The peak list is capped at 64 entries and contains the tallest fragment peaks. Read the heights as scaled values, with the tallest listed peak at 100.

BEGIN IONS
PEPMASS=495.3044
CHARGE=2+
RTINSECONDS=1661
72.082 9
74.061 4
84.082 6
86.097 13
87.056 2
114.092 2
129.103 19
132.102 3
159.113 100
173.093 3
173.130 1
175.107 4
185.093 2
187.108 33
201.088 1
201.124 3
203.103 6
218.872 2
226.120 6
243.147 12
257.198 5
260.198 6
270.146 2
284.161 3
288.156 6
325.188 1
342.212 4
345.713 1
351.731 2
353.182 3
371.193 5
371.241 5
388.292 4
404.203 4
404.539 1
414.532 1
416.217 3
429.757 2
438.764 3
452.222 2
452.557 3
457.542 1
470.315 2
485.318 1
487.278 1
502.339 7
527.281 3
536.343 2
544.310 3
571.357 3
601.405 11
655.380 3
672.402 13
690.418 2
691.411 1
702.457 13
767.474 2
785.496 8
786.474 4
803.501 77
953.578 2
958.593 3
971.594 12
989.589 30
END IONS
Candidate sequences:
* SVTTVNKKL (99%)
Modified residues: none | Matched intensity: 73% | Backbone bonds with an ion: 7 of 8 | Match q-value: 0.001 | Measured neutral mass: 988.594 Da
Identified fragments: {"immonium V": 72.082, "immonium T": 74.061, "immonium K-NH3": 84.082, "immonium L/I": 86.097, "immonium N": 87.056, "y1-H2O": 114.092, "y1": 132.102, "a2": 159.113, "int VT-CO": 173.130, "int TT-CO": 175.107, "int TT-H2O": 185.093, "b2": 187.108, "int VT": 201.124, "int TT": 203.103, "int NK": 243.147, "int KK": 257.198, "y2": 260.198, "b3-H2O": 270.146, "b3": 288.156, "int VNK": 342.212, "y6++": 351.731, "b4-H2O": 371.193, "int NKK": 371.241, "y3": 388.292, "int TTVN": 416.217, "b8++": 429.757, "y4": 502.339, "y5": 601.405, "y6": 702.457, "y7-H2O": 785.496, "y7-NH3": 786.474, "y7": 803.501}

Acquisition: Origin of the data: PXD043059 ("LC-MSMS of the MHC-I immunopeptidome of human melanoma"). Taxon: Homo sapiens. Experimental condition: extract: MHC class I immunoprecipitated peptides. Undigested sample; no protease applied. Instrument = orbitrap.